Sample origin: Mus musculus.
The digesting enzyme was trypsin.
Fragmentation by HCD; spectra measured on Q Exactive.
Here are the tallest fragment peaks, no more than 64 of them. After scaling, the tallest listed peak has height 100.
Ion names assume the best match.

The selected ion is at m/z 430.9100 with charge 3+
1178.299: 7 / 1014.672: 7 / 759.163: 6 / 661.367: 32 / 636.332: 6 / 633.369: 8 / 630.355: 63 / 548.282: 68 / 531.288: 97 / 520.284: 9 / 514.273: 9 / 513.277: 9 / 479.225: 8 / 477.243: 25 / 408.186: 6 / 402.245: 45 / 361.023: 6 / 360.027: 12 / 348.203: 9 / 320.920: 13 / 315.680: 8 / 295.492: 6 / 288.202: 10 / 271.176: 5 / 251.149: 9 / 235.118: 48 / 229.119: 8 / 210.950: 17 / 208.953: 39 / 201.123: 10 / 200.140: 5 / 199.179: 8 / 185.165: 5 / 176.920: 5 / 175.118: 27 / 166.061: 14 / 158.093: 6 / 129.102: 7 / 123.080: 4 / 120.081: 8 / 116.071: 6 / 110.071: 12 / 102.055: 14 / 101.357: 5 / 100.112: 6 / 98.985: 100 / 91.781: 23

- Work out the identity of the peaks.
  [(175.118, "y1"), (288.202, "y2"), (402.245, "y3"), (531.288, "y4"), (630.355, "y5"), (315.680, "y5++"), (235.118, "b2"), (348.203, "b3"), (477.243, "b4"), (548.282, "b5"), (661.367, "b6"), (158.093, "y1-NH3"), (271.176, "y2-NH3"), (513.277, "y4-H2O"), (520.284, "a5"), (633.369, "a6"), (201.123, "int VE-CO"), (229.119, "int VE"), (251.149, "int HL"), (102.055, "imm. E"), (110.071, "imm. H")]

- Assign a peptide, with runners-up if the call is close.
  PHLEAIVENLR
Estimated confidence: 99%